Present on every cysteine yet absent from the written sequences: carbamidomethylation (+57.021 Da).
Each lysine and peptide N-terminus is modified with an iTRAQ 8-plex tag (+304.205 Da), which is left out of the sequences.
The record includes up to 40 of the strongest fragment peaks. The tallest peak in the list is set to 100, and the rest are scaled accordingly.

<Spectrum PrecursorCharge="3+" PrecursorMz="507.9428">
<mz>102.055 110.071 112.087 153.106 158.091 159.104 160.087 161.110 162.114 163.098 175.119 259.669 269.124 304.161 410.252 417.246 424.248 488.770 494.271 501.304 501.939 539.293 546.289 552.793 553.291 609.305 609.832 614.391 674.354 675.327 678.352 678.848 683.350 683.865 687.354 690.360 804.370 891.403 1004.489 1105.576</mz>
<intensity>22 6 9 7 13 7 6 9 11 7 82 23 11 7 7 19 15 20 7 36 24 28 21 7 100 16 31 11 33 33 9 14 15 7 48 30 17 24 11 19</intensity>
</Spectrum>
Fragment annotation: 175.119 (y1 +R), 304.161 (y2 +E), 417.246 (y3 +I), 546.289 (y4 +E), 675.327 (y5 +E), 804.370 (y6 +E), 891.403 (y7 +S), 1004.489 (y8 +L), 259.669 (b2^2+ +GR), 424.248 (b5^2+ +LSE), 488.770 (b6^2+ +E), 1105.576 (b7 +E), 553.291 (b7^2+), 609.832 (b8^2+ +I), 674.354 (b9^2+ +E), 158.091 (y1-17), 501.304 (b2-17), 614.391 (b3-17), 501.939 (p-18^3+), 102.055 (immonium E), 112.087 (immonium R-17)
Likeliest peptide: GRLSEEEIER (99%)
Mods: only the fixed ones
Chemical formula: C56[13C]7H108N19[15N]O23
Precursor error: -2.3 ppm
Intensity explained: 69%
Backbone bonds with an ion: 8 of 9
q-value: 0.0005

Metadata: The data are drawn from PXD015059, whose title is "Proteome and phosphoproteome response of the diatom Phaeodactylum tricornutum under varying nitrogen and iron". The sample was sourced from Phaeodactylum tricornutum. Conditions of this sample: material: cells. Proteins were subjected to digestion with trypsin. Instrument of acquisition: LTQ Orbitrap Velos.